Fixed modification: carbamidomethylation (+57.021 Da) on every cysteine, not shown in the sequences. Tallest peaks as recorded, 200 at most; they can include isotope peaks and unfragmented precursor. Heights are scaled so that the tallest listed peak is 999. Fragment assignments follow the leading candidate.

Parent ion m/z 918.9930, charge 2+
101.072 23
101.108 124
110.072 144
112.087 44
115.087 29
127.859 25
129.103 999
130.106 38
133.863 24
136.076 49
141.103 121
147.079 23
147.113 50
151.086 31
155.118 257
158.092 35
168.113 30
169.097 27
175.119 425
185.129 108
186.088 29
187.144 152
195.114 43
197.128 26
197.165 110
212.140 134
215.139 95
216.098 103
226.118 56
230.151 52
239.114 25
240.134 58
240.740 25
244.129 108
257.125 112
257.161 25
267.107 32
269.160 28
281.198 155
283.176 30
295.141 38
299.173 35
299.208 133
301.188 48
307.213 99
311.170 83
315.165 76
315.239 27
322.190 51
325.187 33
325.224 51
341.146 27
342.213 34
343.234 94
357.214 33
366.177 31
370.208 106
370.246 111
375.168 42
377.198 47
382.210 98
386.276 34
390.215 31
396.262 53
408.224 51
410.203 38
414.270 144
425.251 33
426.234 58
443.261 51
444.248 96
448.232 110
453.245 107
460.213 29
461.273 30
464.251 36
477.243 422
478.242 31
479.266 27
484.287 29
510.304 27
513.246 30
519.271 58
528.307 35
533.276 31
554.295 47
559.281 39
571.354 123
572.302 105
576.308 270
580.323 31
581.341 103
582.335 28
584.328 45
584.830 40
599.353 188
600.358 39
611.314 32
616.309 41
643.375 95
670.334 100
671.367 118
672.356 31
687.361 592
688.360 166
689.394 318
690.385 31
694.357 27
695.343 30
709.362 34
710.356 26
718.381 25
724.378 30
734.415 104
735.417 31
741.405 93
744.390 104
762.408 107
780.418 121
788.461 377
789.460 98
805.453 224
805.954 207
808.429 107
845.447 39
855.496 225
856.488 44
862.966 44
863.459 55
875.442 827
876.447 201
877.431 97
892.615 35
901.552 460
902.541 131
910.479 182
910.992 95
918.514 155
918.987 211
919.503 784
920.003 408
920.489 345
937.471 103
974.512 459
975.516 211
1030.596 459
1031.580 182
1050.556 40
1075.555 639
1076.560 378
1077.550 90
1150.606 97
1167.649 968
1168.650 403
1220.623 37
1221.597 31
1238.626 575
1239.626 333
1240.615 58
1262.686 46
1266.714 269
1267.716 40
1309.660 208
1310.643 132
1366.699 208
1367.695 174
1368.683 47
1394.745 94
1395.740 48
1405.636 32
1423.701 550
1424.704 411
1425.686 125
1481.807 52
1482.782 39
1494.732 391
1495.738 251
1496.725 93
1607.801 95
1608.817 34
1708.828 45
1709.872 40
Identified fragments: 175.119 [y1 +R] | 377.198 [y3 +AM] | 448.232 [y4 +A] | 519.271 [y5 +A] | 687.361 [y7 +PA] | 875.442 [y9 +ST] | 974.512 [y10 +V] | 1075.555 [y11 +T] | 1238.626 [y12 +Y] | 1309.660 [y13 +A] | 1366.699 [y14 +G] | 1423.701 [y15 +G] | 1494.732 [y16 +A] | 1607.801 [y17 +L] | 230.151 [b2 +KT] | 343.234 [b3 +L] | 414.270 [b4 +A] | 528.307 [b6 +GG] | 599.353 [b7 +A] | 762.408 [b8 +Y] | 863.459 [b9 +T] | 1150.606 [b12 +VST] | 158.092 [y1-17] | 670.334 [y7-17] | 1220.623 [y12-18] | 1221.597 [y12-17] | 212.140 [b2-18] | 325.224 [b3-18] | 396.262 [b4-18] | 510.304 [b6-18] | 581.341 [b7-18] | 582.335 [b7-17] | 744.390 [b8-18] | 845.447 [b9-18] | 101.108 [a1] | 315.239 [a3] | 386.276 [a4] | 571.354 [a7] | 734.415 [a8] | 910.479 [parent-17(2+)] | 918.987 [parent(2+)] | 186.088 [internal-AGG] | 240.134 [internal-PAA] | 257.125 [internal-AGGA] | 299.173 [internal-LAGG] | 311.170 [internal-PAAA] | 382.210 [internal-PAAAA] | 513.246 [internal-PAAAAM] | 112.087 [immonium R-17] | 136.076 [immonium Y] | 600.358 [b7+i] | 688.360 [y7+i] | 735.417 [a8+i] | 876.447 [y9+i] | 975.516 [y10+i] | 1076.560 [y11+i] | 1239.626 [y12+i] | 1367.695 [y14+i] | 1424.704 [y15+i] | 1495.738 [y16+i] | 1608.817 [y17+i]
Putative peptide: KTLAGGAYTVSTPAAAAMR
Conf.: very likely, 90%
Elemental formula: C79H133N23O25S
Calculated monoisotopic mass: 1835.9564 Da
Precursor mass error: +8.2 ppm
Matched intensity: 43%
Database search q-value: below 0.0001
Measured neutral mass: 1835.971 Da
Order not fixed by the main ion series: K1-T2, S11-T12, P13-A14, A17-M18

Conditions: Organism(s): Neurospora crassa. Sample conditions: strain: FGSC 2489; genotype: wild type; medium: Vogel's salts, pre-grown on 2% sucrose; treatment: D-galacturonic acid + L-rhamnose; dose: 1 mM each; time: 2 minute. Proteolysis: trypsin. Instrument: Q Exactive.